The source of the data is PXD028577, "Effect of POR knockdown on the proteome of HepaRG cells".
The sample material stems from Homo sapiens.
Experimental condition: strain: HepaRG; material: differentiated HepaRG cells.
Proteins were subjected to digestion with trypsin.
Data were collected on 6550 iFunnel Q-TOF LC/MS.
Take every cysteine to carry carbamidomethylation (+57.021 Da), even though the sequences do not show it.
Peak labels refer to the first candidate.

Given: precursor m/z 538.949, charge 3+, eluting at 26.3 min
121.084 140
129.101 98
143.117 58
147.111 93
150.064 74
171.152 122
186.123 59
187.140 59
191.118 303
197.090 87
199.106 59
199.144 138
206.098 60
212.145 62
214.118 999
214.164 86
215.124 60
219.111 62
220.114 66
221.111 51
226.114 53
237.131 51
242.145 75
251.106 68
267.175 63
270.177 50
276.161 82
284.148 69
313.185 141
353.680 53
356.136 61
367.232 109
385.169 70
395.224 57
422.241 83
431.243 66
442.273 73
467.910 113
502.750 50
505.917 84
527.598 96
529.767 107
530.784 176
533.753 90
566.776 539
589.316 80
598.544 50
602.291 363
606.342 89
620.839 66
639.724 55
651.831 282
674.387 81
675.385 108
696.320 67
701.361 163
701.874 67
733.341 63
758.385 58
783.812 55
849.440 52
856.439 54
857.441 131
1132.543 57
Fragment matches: 129.101 (y1-18), 147.111 (y1), 186.123 (a2), 197.090 (b2-17), 199.144 (internal-VV), 214.118 (b2), 215.124 (b2 isotope), 313.185 (b3), 367.232 (internal-VVAP), 395.224 (b4-17), 467.910 (y13(3+)), 566.776 (y10(2+)), 602.291 (y11(2+)), 651.831 (y12(2+)), 701.361 (y13(2+)), 758.385 (y14(2+)), 1132.543 (y10)
Candidate peptides:
  VNVVAPGFVHTDMTK: fairly confident
Monoisotopic mass: 1613.8236 Da
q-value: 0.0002
Protein: 3-oxoacyl-[acyl-carrier-protein] reductase (CBR4, Q8N4T8)
Organism: Homo sapiens
Stretches of unproven order: P6-T14